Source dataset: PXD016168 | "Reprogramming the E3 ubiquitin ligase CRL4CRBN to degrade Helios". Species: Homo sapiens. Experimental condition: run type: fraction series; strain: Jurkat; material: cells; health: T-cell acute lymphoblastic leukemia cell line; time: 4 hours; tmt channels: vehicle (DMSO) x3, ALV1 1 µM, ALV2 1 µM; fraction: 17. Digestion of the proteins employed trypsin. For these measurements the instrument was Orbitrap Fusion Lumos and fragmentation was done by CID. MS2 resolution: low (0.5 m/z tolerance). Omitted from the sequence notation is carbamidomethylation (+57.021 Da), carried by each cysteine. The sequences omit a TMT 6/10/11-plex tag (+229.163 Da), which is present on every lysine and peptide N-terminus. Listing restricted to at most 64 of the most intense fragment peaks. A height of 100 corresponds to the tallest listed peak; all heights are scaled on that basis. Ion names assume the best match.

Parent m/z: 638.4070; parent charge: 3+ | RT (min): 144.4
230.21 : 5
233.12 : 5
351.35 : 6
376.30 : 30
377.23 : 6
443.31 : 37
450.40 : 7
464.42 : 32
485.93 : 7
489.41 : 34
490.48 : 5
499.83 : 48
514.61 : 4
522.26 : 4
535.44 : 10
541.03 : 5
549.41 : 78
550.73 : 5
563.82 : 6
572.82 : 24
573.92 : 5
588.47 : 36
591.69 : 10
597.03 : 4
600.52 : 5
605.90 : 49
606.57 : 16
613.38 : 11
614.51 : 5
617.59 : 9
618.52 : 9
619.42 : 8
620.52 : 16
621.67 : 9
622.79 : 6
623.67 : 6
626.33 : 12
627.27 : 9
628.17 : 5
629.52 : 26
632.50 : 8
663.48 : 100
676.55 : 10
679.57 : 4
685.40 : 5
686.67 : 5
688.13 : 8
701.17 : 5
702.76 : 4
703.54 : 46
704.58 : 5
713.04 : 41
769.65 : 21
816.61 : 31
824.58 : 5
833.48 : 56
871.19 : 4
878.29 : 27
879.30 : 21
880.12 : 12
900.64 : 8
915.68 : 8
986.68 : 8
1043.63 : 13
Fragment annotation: y1 +K (376.30); y2 +L (489.41); y3 +V (588.47); y4 +D (703.54); y5 +L (816.61); y6 +V (915.68); y7 +A (986.68); y9^2+ +PQ (606.57); b4^2+ (464.42); b5^2+ +A (499.83); b6^2+ +V (549.41); b7^2+ +L (605.90); b8^2+ +D (663.48); b9^2+ +V (713.04); b10^2+ +L (769.65); precursor-18^3+ (632.50); y1 M+1 (377.23); y2 M+1 (490.48); y4 M+1 (704.58)
First choice: KN(+0.98)PQAVLDVLK - favoured, 65%; alternatively KNPQ(+0.98)AVLDVLK - outside chance, 30%
Measured neutral mass: 1912.199 Da